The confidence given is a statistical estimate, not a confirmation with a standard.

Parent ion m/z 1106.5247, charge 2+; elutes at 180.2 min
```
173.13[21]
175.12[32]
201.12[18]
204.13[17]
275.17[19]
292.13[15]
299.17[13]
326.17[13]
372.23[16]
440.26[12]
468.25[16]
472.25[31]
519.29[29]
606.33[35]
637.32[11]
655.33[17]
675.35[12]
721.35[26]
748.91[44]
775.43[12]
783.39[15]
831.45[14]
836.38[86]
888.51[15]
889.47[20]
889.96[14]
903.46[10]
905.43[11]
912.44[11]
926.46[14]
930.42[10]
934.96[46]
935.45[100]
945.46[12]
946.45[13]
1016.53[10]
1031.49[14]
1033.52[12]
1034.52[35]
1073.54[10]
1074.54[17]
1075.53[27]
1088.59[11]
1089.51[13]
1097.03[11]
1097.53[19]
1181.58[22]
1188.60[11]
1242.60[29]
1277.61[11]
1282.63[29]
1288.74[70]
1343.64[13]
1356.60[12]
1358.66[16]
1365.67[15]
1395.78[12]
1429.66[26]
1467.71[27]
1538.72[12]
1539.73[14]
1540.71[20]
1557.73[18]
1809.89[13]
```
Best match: VDEPTLQM[Oxidation]TFVVN[Deamidated]DSPFAGK
Assignment confidence: confident, 99%
Modified residues: oxidation on M8 and deamidation on N13 | Calculated monoisotopic mass: 2211.0406 Da | Precursor mass error: -2.6 ppm | Bonds covered: 13 of 19 | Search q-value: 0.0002
Assigned peaks: [(204.13, "y2"), (275.17, "y3"), (519.29, "y5"), (606.33, "y6"), (721.35, "y7"), (836.38, "y8"), (935.45, "y9"), (1034.52, "y10"), (1181.58, "y11"), (1282.63, "y12"), (1429.66, "y13"), (1557.73, "y14"), (934.96, "y17^2"), (655.33, "b6"), (783.39, "b7"), (930.42, "b8"), (1031.49, "b9"), (1277.61, "b11"), (1365.67, "y13-CH4SO"), (1539.73, "y14-H2O"), (1540.71, "y14-NH3"), (926.46, "y17-NH3^2"), (637.32, "b6-H2O"), (1358.66, "b12-H2O"), (1097.53, "parent-H2O^2")]

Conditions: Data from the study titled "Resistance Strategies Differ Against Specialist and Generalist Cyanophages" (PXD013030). Experimental condition: organism: Synechococcus; treatment: cyanophage infection. Proteins were proteolysed with trypsin. The mass spectrometer used was Q Exactive, with HCD as the fragmentation method.